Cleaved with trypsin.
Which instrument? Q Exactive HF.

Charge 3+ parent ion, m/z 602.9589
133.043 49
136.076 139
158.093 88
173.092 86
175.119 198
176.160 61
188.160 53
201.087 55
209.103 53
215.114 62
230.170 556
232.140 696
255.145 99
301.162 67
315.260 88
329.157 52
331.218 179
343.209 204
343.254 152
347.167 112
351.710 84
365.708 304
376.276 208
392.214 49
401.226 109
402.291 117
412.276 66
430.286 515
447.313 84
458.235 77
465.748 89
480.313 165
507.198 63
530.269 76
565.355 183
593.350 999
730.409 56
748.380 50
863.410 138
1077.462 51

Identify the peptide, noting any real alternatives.
(tmt)-TVYHAEEIQC(cam)N(deam)GR (99%)

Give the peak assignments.
* 175.119 = y1
* 232.140 = y2
* 347.167 = y3
* 507.198 = y4
* 1077.462 = y9
* 331.218 = b1
* 430.286 = b2
* 593.350 = b3
* 730.409 = b4
* 365.708 = b4++
* 401.226 = b5++
* 465.748 = b6++
* 530.269 = b7++
* 158.093 = y1-NH3
* 215.114 = y2-NH3
* 329.157 = y3-H2O
* 412.276 = b2-H2O
* 402.291 = a2
* 565.355 = a3
* 173.092 = AE-CO internal
* 201.087 = AE internal
* 209.103 = HA internal
* 133.043 = Imm-C(cam)
* 136.076 = Imm-Y
* 230.170 = intact tag

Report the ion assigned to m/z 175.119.
What appears at m/z 175.119 is y1, namely the last residue (R), charge 1+.

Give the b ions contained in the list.
b1, b2, b3, b4, b5, b6 and b7.

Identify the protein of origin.
Cysteine and glycine-rich protein 3 (Csrp3, P50462), residues 16 to 28.

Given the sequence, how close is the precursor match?
Error in ppm: -1.1 (calculated m/z 602.9596).